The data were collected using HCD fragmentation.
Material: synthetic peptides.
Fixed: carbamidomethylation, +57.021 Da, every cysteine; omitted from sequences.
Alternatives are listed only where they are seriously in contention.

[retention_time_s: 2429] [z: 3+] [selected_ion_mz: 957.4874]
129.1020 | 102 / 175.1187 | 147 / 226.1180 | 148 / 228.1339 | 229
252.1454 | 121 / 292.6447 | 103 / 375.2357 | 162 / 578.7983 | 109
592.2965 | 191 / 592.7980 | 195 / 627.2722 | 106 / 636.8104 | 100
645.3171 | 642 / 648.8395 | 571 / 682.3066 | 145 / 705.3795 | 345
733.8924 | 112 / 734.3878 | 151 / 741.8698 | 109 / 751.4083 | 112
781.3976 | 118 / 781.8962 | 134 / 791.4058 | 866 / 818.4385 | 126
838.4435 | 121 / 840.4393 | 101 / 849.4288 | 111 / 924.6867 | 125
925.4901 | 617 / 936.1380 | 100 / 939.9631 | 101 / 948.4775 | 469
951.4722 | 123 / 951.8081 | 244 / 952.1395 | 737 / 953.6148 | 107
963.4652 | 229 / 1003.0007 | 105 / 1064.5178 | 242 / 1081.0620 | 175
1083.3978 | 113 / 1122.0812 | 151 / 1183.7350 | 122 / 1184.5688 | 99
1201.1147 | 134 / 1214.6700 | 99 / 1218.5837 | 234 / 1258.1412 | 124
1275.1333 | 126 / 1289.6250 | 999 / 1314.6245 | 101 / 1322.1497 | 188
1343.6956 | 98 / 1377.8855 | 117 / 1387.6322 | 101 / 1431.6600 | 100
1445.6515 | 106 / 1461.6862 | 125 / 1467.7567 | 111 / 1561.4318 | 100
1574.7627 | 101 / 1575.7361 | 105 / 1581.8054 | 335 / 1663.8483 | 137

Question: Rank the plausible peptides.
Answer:
#1 VQEDTHGRFLLLGDPQTNNCSLSIR [0.90]

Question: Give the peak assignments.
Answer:
175.1187: y1
375.2357: y3
849.4288: y7
963.4652: y8
1064.5178: y9
1289.6250: y11
645.3171: y11 2+
1461.6862: y13
1574.7627: y14
1081.0620: y19 2+
1322.1497: y23 2+
228.1339: b2
592.2965: b10 2+
648.8395: b11 2+
705.3795: b12 2+
733.8924: b13 2+
1581.8054: b14
791.4058: b14 2+
636.8104: y11-NH3 2+
1387.6322: y12-NH3
1003.0007: b18-NH3 2+
951.4722: precursor-H2O 3+
951.8081: precursor-NH3 3+
226.1180: internal-PQ
592.7980: b10 2+ isotope
734.3878: b13 2+ isotope
952.1395: precursor-NH3 3+ isotope

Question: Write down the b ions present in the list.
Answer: b2, b10, b11, b12, b13 and b14.